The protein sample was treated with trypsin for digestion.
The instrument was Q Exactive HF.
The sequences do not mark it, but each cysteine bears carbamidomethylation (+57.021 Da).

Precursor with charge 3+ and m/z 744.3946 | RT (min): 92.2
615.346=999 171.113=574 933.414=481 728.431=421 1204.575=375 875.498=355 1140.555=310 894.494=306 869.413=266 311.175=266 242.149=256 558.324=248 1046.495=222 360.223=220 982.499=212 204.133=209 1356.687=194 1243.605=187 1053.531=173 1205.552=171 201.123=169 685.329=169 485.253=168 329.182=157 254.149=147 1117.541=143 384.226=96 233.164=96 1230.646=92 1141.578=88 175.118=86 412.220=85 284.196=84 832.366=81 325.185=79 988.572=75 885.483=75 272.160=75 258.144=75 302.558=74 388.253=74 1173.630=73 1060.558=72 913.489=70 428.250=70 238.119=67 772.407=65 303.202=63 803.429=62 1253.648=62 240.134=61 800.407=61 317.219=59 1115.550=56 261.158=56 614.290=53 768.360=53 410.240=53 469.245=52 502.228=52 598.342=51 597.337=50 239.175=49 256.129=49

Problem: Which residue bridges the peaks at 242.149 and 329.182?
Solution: Peak-to-peak difference 87.033; matches serine (S), residue mass 87.032.

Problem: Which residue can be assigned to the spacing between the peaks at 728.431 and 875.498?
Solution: gap=147.067; residue=phenylalanine (F); residue mass=147.068

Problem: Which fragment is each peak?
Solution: 615.346 = y7+ | 171.113 = GI internal | 728.431 = y8+ | 875.498 = y9+ | 894.494 = y18++ | 311.175 = b4-H2O+ | 242.149 = b3+ | 558.324 = y6+ | 360.223 = y4+ | 204.133 = y2+ | 1356.687 = b14+ | 1243.605 = b13+ | 201.123 = IS internal | 329.182 = b4+ | 233.164 = FL-CO internal | 412.220 = PTGVG internal | 988.572 = y10+ | 885.483 = y18-H2O++ | 258.144 = GIS internal | 238.119 = PTG-H2O internal | 303.202 = y3+ | 240.134 = GIS-H2O internal | 800.407 = b16-NH3++ | 261.158 = FL internal | 597.337 = y7-H2O+ | 256.129 = PTG internal

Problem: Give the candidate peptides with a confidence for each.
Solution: AGISDPGRPTGSFLFLGPTGVGK (prob. 0.90)

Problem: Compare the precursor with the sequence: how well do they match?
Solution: The theoretical m/z is 744.3988, which gives an error of -5.7 ppm.

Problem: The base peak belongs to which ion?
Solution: At m/z 615.346 the ion is y7+, which denotes the last 7 residues (GPTGVGK), charge 1+.